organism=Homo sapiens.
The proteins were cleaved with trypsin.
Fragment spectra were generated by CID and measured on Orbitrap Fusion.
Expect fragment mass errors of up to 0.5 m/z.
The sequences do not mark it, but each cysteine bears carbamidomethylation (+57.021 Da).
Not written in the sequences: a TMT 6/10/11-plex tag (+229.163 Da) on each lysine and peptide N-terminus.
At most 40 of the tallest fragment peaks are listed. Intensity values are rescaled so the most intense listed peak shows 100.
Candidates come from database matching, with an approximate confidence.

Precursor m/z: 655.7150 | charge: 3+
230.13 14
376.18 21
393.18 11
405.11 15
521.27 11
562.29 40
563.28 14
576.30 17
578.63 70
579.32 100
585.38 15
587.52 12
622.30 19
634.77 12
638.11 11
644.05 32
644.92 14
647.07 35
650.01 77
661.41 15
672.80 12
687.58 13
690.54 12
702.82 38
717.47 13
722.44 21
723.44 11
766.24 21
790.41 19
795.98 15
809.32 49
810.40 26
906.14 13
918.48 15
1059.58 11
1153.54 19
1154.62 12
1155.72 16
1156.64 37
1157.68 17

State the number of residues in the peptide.
Residues: 15.

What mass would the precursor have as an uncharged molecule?
Subtract 1.00728 from the m/z and multiply the result by 3: 1964.123 Da.

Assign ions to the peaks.
y1 376.18, y2 562.29, y3 661.41, y7 1059.58, y8 1156.64, y8(2+) 579.32, y9(2+) 622.30, b5 585.38, b6 722.44, b7 809.32, b7(2+) 405.11, b13(2+) 702.82, y7-18(2+) 521.27, y11-18(2+) 717.47, b11-18(2+) 587.52, b12-18(2+) 644.05, precursor-18(3+) 650.01, y2 13C 563.28, b6 13C 723.44, b7 13C 810.40, y8 13C 1157.68

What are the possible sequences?
GAGVAHSPPSTLVWK
P(correct): 99%

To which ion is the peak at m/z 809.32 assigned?
The peak at m/z 809.32 is assigned to b7, which represents the first 7 residues (GAGVAHS), charge 1+.

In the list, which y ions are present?
y1, y2, y3, y7, y8 and y9.

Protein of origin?
Lamin-B2 (LMNB2, Q03252), residues 535 to 549.

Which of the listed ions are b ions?
b5, b6, b7 and b13.